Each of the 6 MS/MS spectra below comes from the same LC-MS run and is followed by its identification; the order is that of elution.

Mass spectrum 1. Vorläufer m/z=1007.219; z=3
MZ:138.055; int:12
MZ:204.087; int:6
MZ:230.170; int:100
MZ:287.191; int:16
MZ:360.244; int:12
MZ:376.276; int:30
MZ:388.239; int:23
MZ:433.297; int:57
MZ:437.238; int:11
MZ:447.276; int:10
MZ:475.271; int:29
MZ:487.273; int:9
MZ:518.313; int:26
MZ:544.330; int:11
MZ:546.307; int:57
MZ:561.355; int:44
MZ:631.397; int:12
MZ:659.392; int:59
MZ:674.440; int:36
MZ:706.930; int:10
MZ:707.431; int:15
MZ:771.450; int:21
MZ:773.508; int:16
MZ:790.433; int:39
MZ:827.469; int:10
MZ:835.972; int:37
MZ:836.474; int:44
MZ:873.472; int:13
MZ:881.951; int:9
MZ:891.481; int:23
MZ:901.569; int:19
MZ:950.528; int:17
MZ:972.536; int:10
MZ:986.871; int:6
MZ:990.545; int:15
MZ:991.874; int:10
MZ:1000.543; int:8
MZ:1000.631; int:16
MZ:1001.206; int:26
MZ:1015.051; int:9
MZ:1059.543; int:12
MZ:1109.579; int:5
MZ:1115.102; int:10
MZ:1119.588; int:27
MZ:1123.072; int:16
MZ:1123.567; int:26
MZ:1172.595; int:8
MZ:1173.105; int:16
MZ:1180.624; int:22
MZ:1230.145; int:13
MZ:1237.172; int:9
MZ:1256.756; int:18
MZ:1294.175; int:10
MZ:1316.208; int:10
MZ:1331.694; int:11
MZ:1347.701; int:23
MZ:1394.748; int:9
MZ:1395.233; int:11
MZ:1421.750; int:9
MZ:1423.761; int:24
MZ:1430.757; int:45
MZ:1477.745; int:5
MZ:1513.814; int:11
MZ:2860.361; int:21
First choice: [TMT6plex]-GTSALMTVELDEERGAQVQVLQGK[TMT6plex] isolated at M+2
Confidence: 90%
Close rivals: [TMT6plex]-GTSALMTVELDEERGAQ[Deamidated]VQVLQGK[TMT6plex] isolated at M+1 - 5%
The 1 Da shift has two readings: isotope or deamidation.
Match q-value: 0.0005
Measured neutral mass: 3018.635 Da (M+2 peak)
Explained peaks for the leading candidate:
MZ:138.055; int:12; annotation:unassigned
MZ:204.087; int:6; annotation:unassigned
MZ:230.170; int:100; annotation:intact tag
MZ:287.191; int:16; annotation:b_1
MZ:360.244; int:12; annotation:a_2
MZ:376.276; int:30; annotation:y_1
MZ:388.239; int:23; annotation:b_2
MZ:433.297; int:57; annotation:y_2
MZ:437.238; int:11; annotation:unassigned
MZ:447.276; int:10; annotation:a_3
MZ:475.271; int:29; annotation:b_3
MZ:487.273; int:9; annotation:unassigned
MZ:518.313; int:26; annotation:a_4
MZ:544.330; int:11; annotation:y_3-NH3
MZ:546.307; int:57; annotation:b_4
MZ:561.355; int:44; annotation:y_3
MZ:631.397; int:12; annotation:a_5
MZ:659.392; int:59; annotation:b_5
MZ:674.440; int:36; annotation:y_4
MZ:706.930; int:10; annotation:y_11^2
MZ:707.431; int:15; annotation:y_11^2+i
MZ:771.450; int:21; annotation:y_12^2
MZ:773.508; int:16; annotation:y_5
MZ:790.433; int:39; annotation:b_6
MZ:827.469; int:10; annotation:unassigned
MZ:835.972; int:37; annotation:y_13^2
MZ:836.474; int:44; annotation:y_13^2+i
MZ:873.472; int:13; annotation:b_7-H2O
MZ:881.951; int:9; annotation:unassigned
MZ:891.481; int:23; annotation:b_7
MZ:901.569; int:19; annotation:y_6
MZ:950.528; int:17; annotation:unassigned
MZ:972.536; int:10; annotation:b_8-H2O
MZ:986.871; int:6; annotation:unassigned
MZ:990.545; int:15; annotation:b_8
MZ:991.874; int:10; annotation:unassigned
MZ:1000.543; int:8; annotation:precursor-H2O^3
MZ:1000.631; int:16; annotation:y_7
MZ:1001.206; int:26; annotation:unassigned
MZ:1015.051; int:9; annotation:unassigned
MZ:1059.543; int:12; annotation:unassigned
MZ:1109.579; int:5; annotation:unassigned
MZ:1115.102; int:10; annotation:unassigned
MZ:1119.588; int:27; annotation:b_9
MZ:1123.072; int:16; annotation:b_19^2
MZ:1123.567; int:26; annotation:b_19^2+i
MZ:1172.595; int:8; annotation:b_20^2
MZ:1173.105; int:16; annotation:b_20^2+i
MZ:1180.624; int:22; annotation:unassigned
MZ:1230.145; int:13; annotation:unassigned
MZ:1237.172; int:9; annotation:unassigned
MZ:1256.756; int:18; annotation:y_10
MZ:1294.175; int:10; annotation:unassigned
MZ:1316.208; int:10; annotation:unassigned
MZ:1331.694; int:11; annotation:unassigned
MZ:1347.701; int:23; annotation:b_11
MZ:1394.748; int:9; annotation:unassigned
MZ:1395.233; int:11; annotation:unassigned
MZ:1421.750; int:9; annotation:unassigned
MZ:1423.761; int:24; annotation:unassigned
MZ:1430.757; int:45; annotation:unassigned
MZ:1477.745; int:5; annotation:unassigned
MZ:1513.814; int:11; annotation:unassigned
MZ:2860.361; int:21; annotation:unassigned

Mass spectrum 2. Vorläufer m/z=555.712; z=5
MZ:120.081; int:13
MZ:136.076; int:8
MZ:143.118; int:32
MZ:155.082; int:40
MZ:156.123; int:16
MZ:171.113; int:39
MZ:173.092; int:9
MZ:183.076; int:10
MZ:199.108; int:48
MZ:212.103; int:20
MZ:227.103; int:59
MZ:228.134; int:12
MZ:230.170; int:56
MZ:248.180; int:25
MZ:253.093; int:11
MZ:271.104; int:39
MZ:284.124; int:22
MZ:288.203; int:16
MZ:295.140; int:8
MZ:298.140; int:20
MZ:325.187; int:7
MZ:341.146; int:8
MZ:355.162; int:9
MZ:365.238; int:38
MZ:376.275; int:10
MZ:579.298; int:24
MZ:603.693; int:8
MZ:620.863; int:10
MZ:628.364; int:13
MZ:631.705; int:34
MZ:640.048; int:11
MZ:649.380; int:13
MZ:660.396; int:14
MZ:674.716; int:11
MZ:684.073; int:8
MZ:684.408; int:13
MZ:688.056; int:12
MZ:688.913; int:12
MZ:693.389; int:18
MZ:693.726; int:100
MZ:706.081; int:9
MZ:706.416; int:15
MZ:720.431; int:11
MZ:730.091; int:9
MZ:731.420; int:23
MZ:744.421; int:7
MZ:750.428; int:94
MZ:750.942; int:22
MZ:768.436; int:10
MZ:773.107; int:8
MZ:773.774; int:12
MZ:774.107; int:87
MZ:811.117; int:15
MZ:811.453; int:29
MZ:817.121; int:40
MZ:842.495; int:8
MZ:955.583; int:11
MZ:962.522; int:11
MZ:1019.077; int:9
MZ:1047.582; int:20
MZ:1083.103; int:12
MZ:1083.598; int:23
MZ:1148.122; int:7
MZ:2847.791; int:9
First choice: [TMT6plex]-LGGPEAGLGEYLFERLTLK[TMT6plex]HD isolated at M+1
Confidence: 90%
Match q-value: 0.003
Measured neutral mass: 2773.524 Da (M+1 peak)
Explained peaks:
MZ:120.081; int:13; annotation:imm F
MZ:136.076; int:8; annotation:imm Y
MZ:143.118; int:32; annotation:unassigned
MZ:155.082; int:40; annotation:unassigned
MZ:156.123; int:16; annotation:unassigned
MZ:171.113; int:39; annotation:unassigned
MZ:173.092; int:9; annotation:unassigned
MZ:183.076; int:10; annotation:unassigned
MZ:199.108; int:48; annotation:unassigned
MZ:212.103; int:20; annotation:unassigned
MZ:227.103; int:59; annotation:unassigned
MZ:228.134; int:12; annotation:unassigned
MZ:230.170; int:56; annotation:intact tag
MZ:248.180; int:25; annotation:unassigned
MZ:253.093; int:11; annotation:y_2-H2O
MZ:271.104; int:39; annotation:y_2
MZ:284.124; int:22; annotation:unassigned
MZ:288.203; int:16; annotation:unassigned
MZ:295.140; int:8; annotation:unassigned
MZ:298.140; int:20; annotation:unassigned
MZ:325.187; int:7; annotation:unassigned
MZ:341.146; int:8; annotation:unassigned
MZ:355.162; int:9; annotation:unassigned
MZ:365.238; int:38; annotation:unassigned
MZ:376.275; int:10; annotation:unassigned
MZ:579.298; int:24; annotation:unassigned
MZ:603.693; int:8; annotation:unassigned
MZ:620.863; int:10; annotation:y_8^2
MZ:628.364; int:13; annotation:y_3
MZ:631.705; int:34; annotation:unassigned
MZ:640.048; int:11; annotation:unassigned
MZ:649.380; int:13; annotation:unassigned
MZ:660.396; int:14; annotation:unassigned
MZ:674.716; int:11; annotation:unassigned
MZ:684.073; int:8; annotation:unassigned
MZ:684.408; int:13; annotation:unassigned
MZ:688.056; int:12; annotation:unassigned
MZ:688.913; int:12; annotation:unassigned
MZ:693.389; int:18; annotation:unassigned
MZ:693.726; int:100; annotation:unassigned
MZ:706.081; int:9; annotation:unassigned
MZ:706.416; int:15; annotation:unassigned
MZ:720.431; int:11; annotation:unassigned
MZ:730.091; int:9; annotation:unassigned
MZ:731.420; int:23; annotation:unassigned
MZ:744.421; int:7; annotation:unassigned
MZ:750.428; int:94; annotation:unassigned
MZ:750.942; int:22; annotation:y_10^2
MZ:768.436; int:10; annotation:unassigned
MZ:773.107; int:8; annotation:unassigned
MZ:773.774; int:12; annotation:unassigned
MZ:774.107; int:87; annotation:unassigned
MZ:811.117; int:15; annotation:unassigned
MZ:811.453; int:29; annotation:b_7
MZ:817.121; int:40; annotation:unassigned
MZ:842.495; int:8; annotation:y_5
MZ:955.583; int:11; annotation:y_6
MZ:962.522; int:11; annotation:unassigned
MZ:1019.077; int:9; annotation:unassigned
MZ:1047.582; int:20; annotation:unassigned
MZ:1083.103; int:12; annotation:unassigned
MZ:1083.598; int:23; annotation:unassigned
MZ:1148.122; int:7; annotation:unassigned
MZ:2847.791; int:9; annotation:unassigned

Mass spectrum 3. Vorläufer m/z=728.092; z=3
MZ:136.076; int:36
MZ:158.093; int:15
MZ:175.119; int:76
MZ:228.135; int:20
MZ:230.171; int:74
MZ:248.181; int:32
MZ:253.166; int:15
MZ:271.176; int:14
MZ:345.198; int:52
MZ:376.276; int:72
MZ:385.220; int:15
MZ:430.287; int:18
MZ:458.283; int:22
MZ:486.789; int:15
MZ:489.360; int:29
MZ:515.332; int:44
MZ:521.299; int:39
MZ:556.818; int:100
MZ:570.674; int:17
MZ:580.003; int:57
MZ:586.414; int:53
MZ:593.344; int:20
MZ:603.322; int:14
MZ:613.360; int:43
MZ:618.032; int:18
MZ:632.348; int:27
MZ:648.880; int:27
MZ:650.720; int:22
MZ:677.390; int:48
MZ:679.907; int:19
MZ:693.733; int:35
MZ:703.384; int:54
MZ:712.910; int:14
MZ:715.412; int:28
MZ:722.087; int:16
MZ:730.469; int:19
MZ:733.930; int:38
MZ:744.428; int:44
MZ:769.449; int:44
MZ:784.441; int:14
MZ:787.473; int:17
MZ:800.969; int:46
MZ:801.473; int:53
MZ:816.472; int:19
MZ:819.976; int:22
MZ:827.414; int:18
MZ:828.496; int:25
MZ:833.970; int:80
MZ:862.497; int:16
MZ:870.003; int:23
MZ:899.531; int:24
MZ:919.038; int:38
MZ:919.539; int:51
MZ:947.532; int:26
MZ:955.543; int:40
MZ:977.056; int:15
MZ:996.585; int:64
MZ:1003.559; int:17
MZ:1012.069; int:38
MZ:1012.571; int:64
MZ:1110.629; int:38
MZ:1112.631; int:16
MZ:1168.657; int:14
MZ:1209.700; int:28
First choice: [TMT6plex]-DISSALRVNPALAELNLR isolated at M+1
Confidence: 99%
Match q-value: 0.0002
Measured neutral mass: 2181.254 Da (M+1 peak)
Explained peaks:
MZ:136.076; int:36; annotation:unassigned
MZ:158.093; int:15; annotation:y_1-NH3
MZ:175.119; int:76; annotation:y_1
MZ:228.135; int:20; annotation:int. LN
MZ:230.171; int:74; annotation:intact tag
MZ:248.181; int:32; annotation:unassigned
MZ:253.166; int:15; annotation:unassigned
MZ:271.176; int:14; annotation:y_2-NH3
MZ:345.198; int:52; annotation:b_1
MZ:376.276; int:72; annotation:unassigned
MZ:385.220; int:15; annotation:y_3-NH3
MZ:430.287; int:18; annotation:a_2
MZ:458.283; int:22; annotation:b_2
MZ:486.789; int:15; annotation:b_7^2
MZ:489.360; int:29; annotation:unassigned
MZ:515.332; int:44; annotation:y_4
MZ:521.299; int:39; annotation:unassigned
MZ:556.818; int:100; annotation:unassigned
MZ:570.674; int:17; annotation:unassigned
MZ:580.003; int:57; annotation:unassigned
MZ:586.414; int:53; annotation:unassigned
MZ:593.344; int:20; annotation:b_9^2
MZ:603.322; int:14; annotation:unassigned
MZ:613.360; int:43; annotation:unassigned
MZ:618.032; int:18; annotation:unassigned
MZ:632.348; int:27; annotation:b_4
MZ:648.880; int:27; annotation:unassigned
MZ:650.720; int:22; annotation:unassigned
MZ:677.390; int:48; annotation:b_11^2
MZ:679.907; int:19; annotation:unassigned
MZ:693.733; int:35; annotation:unassigned
MZ:703.384; int:54; annotation:b_5
MZ:712.910; int:14; annotation:unassigned
MZ:715.412; int:28; annotation:y_6
MZ:722.087; int:16; annotation:precursor-NH3^3
MZ:730.469; int:19; annotation:unassigned
MZ:733.930; int:38; annotation:b_12^2
MZ:744.428; int:44; annotation:unassigned
MZ:769.449; int:44; annotation:b_13^2
MZ:784.441; int:14; annotation:unassigned
MZ:787.473; int:17; annotation:unassigned
MZ:800.969; int:46; annotation:unassigned
MZ:801.473; int:53; annotation:unassigned
MZ:816.472; int:19; annotation:b_6
MZ:819.976; int:22; annotation:unassigned
MZ:827.414; int:18; annotation:unassigned
MZ:828.496; int:25; annotation:y_7
MZ:833.970; int:80; annotation:b_14^2
MZ:862.497; int:16; annotation:y_16^2
MZ:870.003; int:23; annotation:unassigned
MZ:899.531; int:24; annotation:y_8
MZ:919.038; int:38; annotation:y_17^2
MZ:919.539; int:51; annotation:y_17^2+i
MZ:947.532; int:26; annotation:b_16^2
MZ:955.543; int:40; annotation:b_7-NH3
MZ:977.056; int:15; annotation:unassigned
MZ:996.585; int:64; annotation:y_9
MZ:1003.559; int:17; annotation:unassigned
MZ:1012.069; int:38; annotation:unassigned
MZ:1012.571; int:64; annotation:unassigned
MZ:1110.629; int:38; annotation:y_10
MZ:1112.631; int:16; annotation:unassigned
MZ:1168.657; int:14; annotation:b_9-NH3
MZ:1209.700; int:28; annotation:y_11

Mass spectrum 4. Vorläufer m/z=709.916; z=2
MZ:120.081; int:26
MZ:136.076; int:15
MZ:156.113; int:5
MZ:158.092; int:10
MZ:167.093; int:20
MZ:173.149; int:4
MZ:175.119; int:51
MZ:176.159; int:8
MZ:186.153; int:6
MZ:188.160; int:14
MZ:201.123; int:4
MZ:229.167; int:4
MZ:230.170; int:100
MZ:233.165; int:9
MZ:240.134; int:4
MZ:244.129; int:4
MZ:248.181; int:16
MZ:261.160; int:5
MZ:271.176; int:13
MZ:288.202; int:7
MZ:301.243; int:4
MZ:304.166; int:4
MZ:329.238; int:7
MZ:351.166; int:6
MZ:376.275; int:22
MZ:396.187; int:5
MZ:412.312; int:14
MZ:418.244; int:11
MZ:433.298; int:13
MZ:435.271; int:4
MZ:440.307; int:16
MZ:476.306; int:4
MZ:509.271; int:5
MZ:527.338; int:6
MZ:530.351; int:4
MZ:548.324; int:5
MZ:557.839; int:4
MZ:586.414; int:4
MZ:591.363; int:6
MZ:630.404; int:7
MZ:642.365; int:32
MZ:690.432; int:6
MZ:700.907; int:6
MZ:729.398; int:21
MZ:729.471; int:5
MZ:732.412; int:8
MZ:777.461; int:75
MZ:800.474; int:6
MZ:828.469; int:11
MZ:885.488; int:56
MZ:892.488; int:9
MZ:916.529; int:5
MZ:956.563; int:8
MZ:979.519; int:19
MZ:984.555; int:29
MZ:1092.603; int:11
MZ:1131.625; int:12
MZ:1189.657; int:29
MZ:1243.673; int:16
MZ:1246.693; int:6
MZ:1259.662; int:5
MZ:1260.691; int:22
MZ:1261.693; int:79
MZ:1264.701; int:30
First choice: [TMT6plex]-PISDSVGVFLR
Confidence: 99%
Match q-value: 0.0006
Measured neutral mass: 1417.817 Da
Explained peaks:
MZ:120.081; int:26; annotation:imm F
MZ:136.076; int:15; annotation:unassigned
MZ:156.113; int:5; annotation:unassigned
MZ:158.092; int:10; annotation:y_1-NH3
MZ:167.093; int:20; annotation:unassigned
MZ:173.149; int:4; annotation:unassigned
MZ:175.119; int:51; annotation:y_1
MZ:176.159; int:8; annotation:unassigned
MZ:186.153; int:6; annotation:unassigned
MZ:188.160; int:14; annotation:unassigned
MZ:201.123; int:4; annotation:int. IS
MZ:229.167; int:4; annotation:unassigned
MZ:230.170; int:100; annotation:intact tag
MZ:233.165; int:9; annotation:int. FL-CO
MZ:240.134; int:4; annotation:unassigned
MZ:244.129; int:4; annotation:int. SVG
MZ:248.181; int:16; annotation:unassigned
MZ:261.160; int:5; annotation:int. FL
MZ:271.176; int:13; annotation:y_2-NH3
MZ:288.202; int:7; annotation:y_2
MZ:301.243; int:4; annotation:unassigned
MZ:304.166; int:4; annotation:int. GVF
MZ:329.238; int:7; annotation:unassigned
MZ:351.166; int:6; annotation:unassigned
MZ:376.275; int:22; annotation:unassigned
MZ:396.187; int:5; annotation:unassigned
MZ:412.312; int:14; annotation:a_2
MZ:418.244; int:11; annotation:y_3-NH3
MZ:433.298; int:13; annotation:unassigned
MZ:435.271; int:4; annotation:y_3
MZ:440.307; int:16; annotation:b_2
MZ:476.306; int:4; annotation:unassigned
MZ:509.271; int:5; annotation:unassigned
MZ:527.338; int:6; annotation:b_3
MZ:530.351; int:4; annotation:unassigned
MZ:548.324; int:5; annotation:unassigned
MZ:557.839; int:4; annotation:unassigned
MZ:586.414; int:4; annotation:unassigned
MZ:591.363; int:6; annotation:y_5
MZ:630.404; int:7; annotation:unassigned
MZ:642.365; int:32; annotation:b_4
MZ:690.432; int:6; annotation:y_6
MZ:700.907; int:6; annotation:precursor-H2O^2
MZ:729.398; int:21; annotation:b_5
MZ:729.471; int:5; annotation:unassigned
MZ:732.412; int:8; annotation:unassigned
MZ:777.461; int:75; annotation:y_7
MZ:800.474; int:6; annotation:a_6
MZ:828.469; int:11; annotation:b_6
MZ:885.488; int:56; annotation:b_7
MZ:892.488; int:9; annotation:y_8
MZ:916.529; int:5; annotation:unassigned
MZ:956.563; int:8; annotation:a_8
MZ:979.519; int:19; annotation:y_9
MZ:984.555; int:29; annotation:b_8
MZ:1092.603; int:11; annotation:y_10
MZ:1131.625; int:12; annotation:b_9
MZ:1189.657; int:29; annotation:unassigned
MZ:1243.673; int:16; annotation:unassigned
MZ:1246.693; int:6; annotation:unassigned
MZ:1259.662; int:5; annotation:unassigned
MZ:1260.691; int:22; annotation:unassigned
MZ:1261.693; int:79; annotation:unassigned
MZ:1264.701; int:30; annotation:unassigned

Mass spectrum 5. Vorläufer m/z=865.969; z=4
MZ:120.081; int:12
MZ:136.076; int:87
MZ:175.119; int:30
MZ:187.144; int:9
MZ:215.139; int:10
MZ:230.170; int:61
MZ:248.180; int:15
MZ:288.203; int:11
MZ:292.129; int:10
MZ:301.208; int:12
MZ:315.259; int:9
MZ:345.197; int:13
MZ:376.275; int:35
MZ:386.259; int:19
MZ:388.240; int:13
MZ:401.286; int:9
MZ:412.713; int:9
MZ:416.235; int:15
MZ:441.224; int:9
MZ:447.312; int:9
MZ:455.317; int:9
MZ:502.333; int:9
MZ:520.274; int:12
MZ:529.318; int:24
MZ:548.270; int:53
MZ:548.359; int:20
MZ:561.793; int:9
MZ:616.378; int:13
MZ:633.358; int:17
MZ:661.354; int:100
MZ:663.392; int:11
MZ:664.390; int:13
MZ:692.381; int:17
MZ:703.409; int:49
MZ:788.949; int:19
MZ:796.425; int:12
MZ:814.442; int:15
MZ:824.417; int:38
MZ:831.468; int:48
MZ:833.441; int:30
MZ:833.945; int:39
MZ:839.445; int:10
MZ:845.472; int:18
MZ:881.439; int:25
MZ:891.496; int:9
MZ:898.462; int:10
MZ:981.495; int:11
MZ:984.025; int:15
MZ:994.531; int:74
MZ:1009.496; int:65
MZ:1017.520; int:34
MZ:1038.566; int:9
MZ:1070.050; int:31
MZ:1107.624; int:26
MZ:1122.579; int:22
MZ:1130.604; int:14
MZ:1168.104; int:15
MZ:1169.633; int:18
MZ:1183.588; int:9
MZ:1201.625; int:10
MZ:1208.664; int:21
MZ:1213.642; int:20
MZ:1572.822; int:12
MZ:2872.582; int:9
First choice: [TMT6plex]-ASC[Carbamidomethyl]LYGQLPK[TMT6plex]FQDGDLTLYQSNTILR isolated at M+1
Confidence: 90%
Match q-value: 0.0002
Measured neutral mass: 3459.847 Da (M+1 peak)
Explained peaks:
MZ:120.081; int:12; annotation:imm F
MZ:136.076; int:87; annotation:imm Y
MZ:175.119; int:30; annotation:y_1
MZ:187.144; int:9; annotation:int. LT-CO
MZ:215.139; int:10; annotation:int. LT
MZ:230.170; int:61; annotation:intact tag
MZ:248.180; int:15; annotation:unassigned
MZ:288.203; int:11; annotation:y_2
MZ:292.129; int:10; annotation:int. YQ
MZ:301.208; int:12; annotation:b_1
MZ:315.259; int:9; annotation:unassigned
MZ:345.197; int:13; annotation:unassigned
MZ:376.275; int:35; annotation:unassigned
MZ:386.259; int:19; annotation:unassigned
MZ:388.240; int:13; annotation:b_2
MZ:401.286; int:9; annotation:y_3
MZ:412.713; int:9; annotation:unassigned
MZ:416.235; int:15; annotation:y_7^2
MZ:441.224; int:9; annotation:unassigned
MZ:447.312; int:9; annotation:unassigned
MZ:455.317; int:9; annotation:int. PK[TMT6plex]
MZ:502.333; int:9; annotation:y_4
MZ:520.274; int:12; annotation:a_3
MZ:529.318; int:24; annotation:unassigned
MZ:548.270; int:53; annotation:b_3
MZ:548.359; int:20; annotation:unassigned
MZ:561.793; int:9; annotation:unassigned
MZ:616.378; int:13; annotation:y_5
MZ:633.358; int:17; annotation:a_4
MZ:661.354; int:100; annotation:b_4
MZ:663.392; int:11; annotation:unassigned
MZ:664.390; int:13; annotation:unassigned
MZ:692.381; int:17; annotation:unassigned
MZ:703.409; int:49; annotation:y_6
MZ:788.949; int:19; annotation:b_10^2
MZ:796.425; int:12; annotation:a_5
MZ:814.442; int:15; annotation:y_7-NH3
MZ:824.417; int:38; annotation:b_5
MZ:831.468; int:48; annotation:y_7
MZ:833.441; int:30; annotation:unassigned
MZ:833.945; int:39; annotation:unassigned
MZ:839.445; int:10; annotation:unassigned
MZ:845.472; int:18; annotation:int. PK[TMT6plex]FQD
MZ:881.439; int:25; annotation:b_6
MZ:891.496; int:9; annotation:unassigned
MZ:898.462; int:10; annotation:unassigned
MZ:981.495; int:11; annotation:unassigned
MZ:984.025; int:15; annotation:b_13^2
MZ:994.531; int:74; annotation:y_8
MZ:1009.496; int:65; annotation:b_7
MZ:1017.520; int:34; annotation:unassigned
MZ:1038.566; int:9; annotation:unassigned
MZ:1070.050; int:31; annotation:b_15^2
MZ:1107.624; int:26; annotation:y_9
MZ:1122.579; int:22; annotation:b_8
MZ:1130.604; int:14; annotation:unassigned
MZ:1168.104; int:15; annotation:b_17-H2O^2
MZ:1169.633; int:18; annotation:y_18^2
MZ:1183.588; int:9; annotation:unassigned
MZ:1201.625; int:10; annotation:b_9-H2O
MZ:1208.664; int:21; annotation:y_10
MZ:1213.642; int:20; annotation:unassigned
MZ:1572.822; int:12; annotation:unassigned
MZ:2872.582; int:9; annotation:unassigned

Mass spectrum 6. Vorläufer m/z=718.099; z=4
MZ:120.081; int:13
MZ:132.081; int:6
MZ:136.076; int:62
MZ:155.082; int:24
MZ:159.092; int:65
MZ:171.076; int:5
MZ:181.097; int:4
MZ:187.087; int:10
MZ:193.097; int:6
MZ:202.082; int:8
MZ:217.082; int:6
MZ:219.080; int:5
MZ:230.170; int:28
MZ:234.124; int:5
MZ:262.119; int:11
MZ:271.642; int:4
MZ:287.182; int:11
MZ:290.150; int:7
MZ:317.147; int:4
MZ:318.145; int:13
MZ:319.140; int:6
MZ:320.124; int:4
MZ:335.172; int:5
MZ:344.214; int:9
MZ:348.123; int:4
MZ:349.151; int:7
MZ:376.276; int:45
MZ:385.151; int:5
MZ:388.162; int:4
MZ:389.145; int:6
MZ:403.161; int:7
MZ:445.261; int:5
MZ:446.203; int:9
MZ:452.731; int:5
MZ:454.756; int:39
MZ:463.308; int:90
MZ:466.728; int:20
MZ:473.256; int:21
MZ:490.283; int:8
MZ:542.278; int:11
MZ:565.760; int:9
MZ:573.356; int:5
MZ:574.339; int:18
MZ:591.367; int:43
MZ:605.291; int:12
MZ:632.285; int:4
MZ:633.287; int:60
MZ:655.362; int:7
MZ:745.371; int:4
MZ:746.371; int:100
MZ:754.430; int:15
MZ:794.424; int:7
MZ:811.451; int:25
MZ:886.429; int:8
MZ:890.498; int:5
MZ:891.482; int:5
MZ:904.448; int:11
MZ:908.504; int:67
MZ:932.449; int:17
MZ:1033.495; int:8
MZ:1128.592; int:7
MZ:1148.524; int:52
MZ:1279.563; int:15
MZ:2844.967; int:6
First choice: [TMT6plex]-NEC[Carbamidomethyl]LWTDMLSNFGYPGYQSK[TMT6plex] isolated at M+1
Confidence: 95%
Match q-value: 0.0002
Measured neutral mass: 2868.367 Da (M+1 peak)
Explained peaks:
MZ:120.081; int:13; annotation:imm F
MZ:132.081; int:6; annotation:unassigned
MZ:136.076; int:62; annotation:imm Y
MZ:155.082; int:24; annotation:int. PG
MZ:159.092; int:65; annotation:imm W
MZ:171.076; int:5; annotation:unassigned
MZ:181.097; int:4; annotation:unassigned
MZ:187.087; int:10; annotation:unassigned
MZ:193.097; int:6; annotation:unassigned
MZ:202.082; int:8; annotation:int. SN
MZ:217.082; int:6; annotation:int. TD
MZ:219.080; int:5; annotation:unassigned
MZ:230.170; int:28; annotation:intact tag
MZ:234.124; int:5; annotation:int. NF-CO
MZ:262.119; int:11; annotation:int. NF
MZ:271.642; int:4; annotation:unassigned
MZ:287.182; int:11; annotation:y_3-H2O^2
MZ:290.150; int:7; annotation:unassigned
MZ:317.147; int:4; annotation:unassigned
MZ:318.145; int:13; annotation:int. GYP
MZ:319.140; int:6; annotation:int. NFG
MZ:320.124; int:4; annotation:unassigned
MZ:335.172; int:5; annotation:unassigned
MZ:344.214; int:9; annotation:b_1
MZ:348.123; int:4; annotation:int. TDM
MZ:349.151; int:7; annotation:int. SNF
MZ:376.276; int:45; annotation:y_1
MZ:385.151; int:5; annotation:unassigned
MZ:388.162; int:4; annotation:unassigned
MZ:389.145; int:6; annotation:unassigned
MZ:403.161; int:7; annotation:int. EC[Carbamidomethyl]L
MZ:445.261; int:5; annotation:a_2
MZ:446.203; int:9; annotation:int. MLSN
MZ:452.731; int:5; annotation:unassigned
MZ:454.756; int:39; annotation:y_6^2
MZ:463.308; int:90; annotation:y_2
MZ:466.728; int:20; annotation:unassigned
MZ:473.256; int:21; annotation:b_2
MZ:490.283; int:8; annotation:unassigned
MZ:542.278; int:11; annotation:unassigned
MZ:565.760; int:9; annotation:unassigned
MZ:573.356; int:5; annotation:y_3-H2O
MZ:574.339; int:18; annotation:y_3-NH3
MZ:591.367; int:43; annotation:y_3
MZ:605.291; int:12; annotation:a_3
MZ:632.285; int:4; annotation:unassigned
MZ:633.287; int:60; annotation:b_3
MZ:655.362; int:7; annotation:unassigned
MZ:745.371; int:4; annotation:unassigned
MZ:746.371; int:100; annotation:b_4
MZ:754.430; int:15; annotation:y_4
MZ:794.424; int:7; annotation:y_5-NH3
MZ:811.451; int:25; annotation:y_5
MZ:886.429; int:8; annotation:unassigned
MZ:890.498; int:5; annotation:y_6-H2O
MZ:891.482; int:5; annotation:y_6-NH3
MZ:904.448; int:11; annotation:unassigned
MZ:908.504; int:67; annotation:y_6
MZ:932.449; int:17; annotation:b_5
MZ:1033.495; int:8; annotation:b_6
MZ:1128.592; int:7; annotation:y_8
MZ:1148.524; int:52; annotation:b_7
MZ:1279.563; int:15; annotation:b_8
MZ:2844.967; int:6; annotation:unassigned

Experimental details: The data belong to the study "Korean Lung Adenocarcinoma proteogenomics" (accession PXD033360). Biological source: Homo sapiens. Recorded for this sample: material: lung tissue; clinical group: never-smoker lung adenocarcinoma without EGFR or ALK alteration; extract: tryptic peptides, high-pH reversed-phase fraction, global proteome; fraction: 14. Proteins were subjected to digestion with trypsin. How were the spectra acquired? On Q Exactive, using HCD.